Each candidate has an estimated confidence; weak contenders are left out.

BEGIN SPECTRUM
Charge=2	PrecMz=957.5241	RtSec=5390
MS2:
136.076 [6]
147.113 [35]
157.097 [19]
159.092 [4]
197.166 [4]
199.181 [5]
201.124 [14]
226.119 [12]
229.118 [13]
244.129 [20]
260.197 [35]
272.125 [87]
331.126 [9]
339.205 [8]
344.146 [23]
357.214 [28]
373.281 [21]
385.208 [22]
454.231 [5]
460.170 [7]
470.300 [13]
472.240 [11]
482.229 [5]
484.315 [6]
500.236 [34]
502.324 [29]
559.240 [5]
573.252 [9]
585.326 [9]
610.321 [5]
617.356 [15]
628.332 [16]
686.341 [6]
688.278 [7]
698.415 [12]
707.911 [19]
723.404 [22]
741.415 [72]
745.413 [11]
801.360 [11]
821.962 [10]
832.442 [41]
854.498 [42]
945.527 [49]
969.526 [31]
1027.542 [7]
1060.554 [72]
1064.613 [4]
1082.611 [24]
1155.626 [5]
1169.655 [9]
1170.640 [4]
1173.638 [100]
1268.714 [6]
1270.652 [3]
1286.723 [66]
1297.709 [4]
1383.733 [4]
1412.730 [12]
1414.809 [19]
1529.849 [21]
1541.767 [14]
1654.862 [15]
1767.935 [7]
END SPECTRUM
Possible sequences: {"GVDLDKLLDLSQDELIK": "high"}
Modified residues: none; Precursor error: -1.1 ppm; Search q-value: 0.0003; Protein's organism: Plasmodium falciparum; Neutral mass: 1913.034 Da; Residues whose order the peaks leave open: G1-V2
Fragment assignments:
ion	m/z
y1	147.113
y2	260.197
y3	373.281
y4	502.324
y5	617.356
y6	745.413
y7	832.442
y8	945.527
y9	1060.554
y10	1173.638
y11	1286.723
y12	1414.809
y12^2	707.911
y13	1529.849
y14^2	821.962
b2	157.097
b3	272.125
b4	385.208
b5	500.236
b6	628.332
b7	741.415
b8	854.498
b9	969.526
b10	1082.611
b11^2	585.326
b12	1297.709
b13	1412.730
b14	1541.767
b15	1654.862
b16	1767.935
y4-H2O	484.315
y10-H2O	1155.626
y11-H2O	1268.714
b5-H2O	482.229
b6-H2O	610.321
b7-H2O	723.404
a3	244.129
a4	357.214
a5	472.240
int LS	201.124
int DL	229.118
int SQD	331.126
int DLD	344.146
int SQDE	460.170
int LDKL	470.300

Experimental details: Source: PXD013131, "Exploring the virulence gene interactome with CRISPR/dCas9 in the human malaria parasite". The sample material stems from Plasmodium falciparum 3D7. Sample details: strain: 3D7. For digestion, trypsin was used. Acquired on Q Exactive HF-X with HCD.